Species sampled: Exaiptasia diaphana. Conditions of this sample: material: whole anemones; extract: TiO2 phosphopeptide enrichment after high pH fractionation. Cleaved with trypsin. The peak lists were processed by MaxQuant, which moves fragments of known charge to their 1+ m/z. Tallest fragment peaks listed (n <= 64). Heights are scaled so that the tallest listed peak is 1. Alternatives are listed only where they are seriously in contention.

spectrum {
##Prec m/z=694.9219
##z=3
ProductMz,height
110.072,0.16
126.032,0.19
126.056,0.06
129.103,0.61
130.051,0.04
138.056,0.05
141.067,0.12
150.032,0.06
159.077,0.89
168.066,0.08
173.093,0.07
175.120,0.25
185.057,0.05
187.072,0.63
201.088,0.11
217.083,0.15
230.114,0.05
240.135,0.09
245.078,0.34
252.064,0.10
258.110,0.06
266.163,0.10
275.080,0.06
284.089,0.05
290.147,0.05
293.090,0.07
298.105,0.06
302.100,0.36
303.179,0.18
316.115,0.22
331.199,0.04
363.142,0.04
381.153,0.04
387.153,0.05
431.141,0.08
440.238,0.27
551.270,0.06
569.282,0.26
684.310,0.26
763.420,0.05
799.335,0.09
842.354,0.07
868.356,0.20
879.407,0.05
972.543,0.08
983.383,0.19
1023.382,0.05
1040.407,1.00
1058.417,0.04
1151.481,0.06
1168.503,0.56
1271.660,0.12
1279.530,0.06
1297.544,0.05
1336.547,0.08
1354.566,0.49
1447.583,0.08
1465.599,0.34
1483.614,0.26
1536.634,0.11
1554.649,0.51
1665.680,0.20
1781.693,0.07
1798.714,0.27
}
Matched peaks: 175.120 (y1 +R), 303.179 (y2 +Q), 440.238 (y3 +H), 569.282 (y4 +E), 684.310 (y5 +D), 799.335 (y6 +D), 187.072 (b2 +DA), 302.100 (b3 +D), 431.141 (b4 +E), 551.270 (y4-H2O), 868.356 (y7-H3PO4), 983.383 (y8-H3PO4), 1040.407 (y9-H3PO4), 1168.503 (y10-H3PO4), 1297.544 (y11-H3PO4), 1354.566 (y12-H3PO4), 1483.614 (y13-H3PO4), 1554.649 (y14-H3PO4), 842.354 (y15-H3PO4++), 1798.714 (y16-H3PO4), 284.089 (b3-H2O), 159.077 (a2), 173.093 (internal EA-CO), 201.088 (internal EA), 217.083 (internal DE-CO), 245.078 (internal DE), 258.110 (internal AEG), 298.105 (internal ADE-H2O), 316.115 (internal ADE), 387.153 (internal ADEA), 110.072 (Imm-H)
Top candidate: DADEAEGEKGDS[Phospho]DDEHQR
Conf.: 99%
Runners-up: none in contention
Molecular formula: C76H116N25O42P
Calculated mass: 2081.7447 Da
Precursor mass error: -0.4 ppm
Share of listed intensity explained: 71%
Bond coverage: 9 of 17
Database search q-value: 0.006
Protein: PDZ domain-containing protein (A0A913YDQ7)
Taxon: Exaiptasia diaphana
Observed mass: 2081.744 Da
Cleavage: one end was not made by the enzyme
Stretches of unproven order: D1-A2, A5-S12